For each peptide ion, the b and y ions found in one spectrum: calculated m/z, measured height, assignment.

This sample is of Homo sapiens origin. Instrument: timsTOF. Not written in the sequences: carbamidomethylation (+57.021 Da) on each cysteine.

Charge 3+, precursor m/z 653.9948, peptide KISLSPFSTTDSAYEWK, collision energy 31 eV
[430.747,100] b8++
[625.298,98] y4+
[529.334,88] b5+
[999.442,74] y8+
[783.367,67] y6+
[550.748,66] y9++
[392.187,62] y6++
[462.235,59] y3+
[773.456,55] b7+
[333.192,54] y2+
[442.302,48] b4+
[859.899,46] y15++
[1062.583,45] b10+
[898.394,43] y7+
[1100.490,42] y9+
[696.335,38] y5+
[1187.521,36] y10+
[860.488,20] b8+
[961.535,14] b9+

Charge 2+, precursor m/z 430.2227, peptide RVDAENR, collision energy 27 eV
[571.283,100] b5+
[604.269,60] y5+
[703.337,56] y6+
[489.242,55] y4+
[442.241,42] b4+
[371.204,40] b3+
[289.162,39] y2+
[418.204,37] y3+
[685.326,26] b6+

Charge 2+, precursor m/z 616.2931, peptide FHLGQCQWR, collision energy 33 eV
[398.219,100] b3+
[834.368,85] y6+
[947.452,70] y7+
[285.135,54] b2+
[489.257,43] y3+
[777.346,43] y5+
[583.299,39] b5+
[649.287,39] y4+
[455.240,30] b4+
[1057.467,15] b8+

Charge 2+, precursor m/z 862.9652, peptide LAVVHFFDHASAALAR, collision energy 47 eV
[814.461,100] b7+
[284.197,98] b3+
[929.488,75] b8+
[911.469,67] y9+
[520.324,66] b5+
[588.346,65] y6+
[667.393,64] b6+
[1224.616,53] b11+
[796.442,44] y8+
[1342.665,44] y12+
[1479.774,44] b14+
[1058.538,26] y10+
[1205.606,24] y11+